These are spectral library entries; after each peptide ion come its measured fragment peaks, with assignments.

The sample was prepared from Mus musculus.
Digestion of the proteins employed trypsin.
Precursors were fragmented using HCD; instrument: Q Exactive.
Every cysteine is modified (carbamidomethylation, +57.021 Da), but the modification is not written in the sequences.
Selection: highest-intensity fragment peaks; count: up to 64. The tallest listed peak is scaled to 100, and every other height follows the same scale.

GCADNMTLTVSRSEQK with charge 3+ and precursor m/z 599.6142
1148.622;17 <y10>
1047.577;18 <y9>
934.497;30 <y8>
917.481;4
900.450;6
833.458;13 <y7>
790.392;100 <y14^2+>
781.879;9 <y14-NH3^2+>
781.387;11 <y14-H2O^2+>
772.881;3
772.427;12
754.874;43 <y13^2+>
746.361;3 <y13-NH3^2+>
735.375;6
734.386;15 <y6>
717.355;3 <y6-NH3>
701.384;19
698.354;6
697.361;23 <y12^2+>
640.343;15 <y11^2+>
588.268;7
587.929;5
583.371;7
582.334;11
580.939;6
574.818;25 <y10^2+>
572.297;8
571.357;5
524.294;7 <y9^2+>
499.099;3
491.244;3 <y4>
467.751;3 <y8^2+>
455.304;10
444.294;38
430.243;16 <int(VSRS)>
413.215;58
373.210;12
370.209;7
301.116;12 <int(ADN)>
289.097;3 <b3>
275.171;12 <y2>
258.145;10 <y2-NH3>
257.163;4 <y2-H2O>
256.128;3
230.078;12 <int(DN)>
229.594;6
218.060;46 <b2>
211.009;7
210.026;13
201.124;8 <int(TV)>
201.033;28
198.088;24
190.065;15 <a2>
187.144;3
184.007;6
175.119;28
173.129;9 <int(TV-CO)>
153.066;3
147.113;17 <y1>
136.077;5
134.993;3
130.086;10 <y1-NH3>
129.103;20 <y1-H2O>
127.051;3
Match confidence: 0.99

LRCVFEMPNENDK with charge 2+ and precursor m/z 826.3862
1505.647;25 <b12>
1391.614;10
1390.634;9 <b11>
1276.584;29 <b10>
1125.482;8
976.416;7 <y8>
937.440;22
936.450;100 <b7>
847.363;14 <y7>
820.707;7
817.882;45 <parent-NH3^2+>
817.374;24 <parent-H2O^2+>
805.398;41 <b6>
777.408;9 <a6>
734.346;30
716.321;71 <y6>
699.295;10 <y6-NH3>
676.358;11 <b5>
637.359;30
636.865;15
603.800;6
570.218;9 <int(PNEND)>
517.237;6
376.181;30 <y3>
359.155;7 <y3-NH3>
318.183;5
314.190;5
313.541;5
311.245;6
311.209;6
270.193;5 <b2>
268.065;6
262.140;26 <y2>
253.167;10 <b2-NH3>
229.156;18
229.137;7
212.103;8 <int(PN)>
210.026;28
204.135;8
173.129;7
166.966;6
147.113;37 <y1>
130.087;24 <y1-NH3>
129.103;57 <y1-H2O>
120.081;9 <imm. F>
Match confidence: 0.99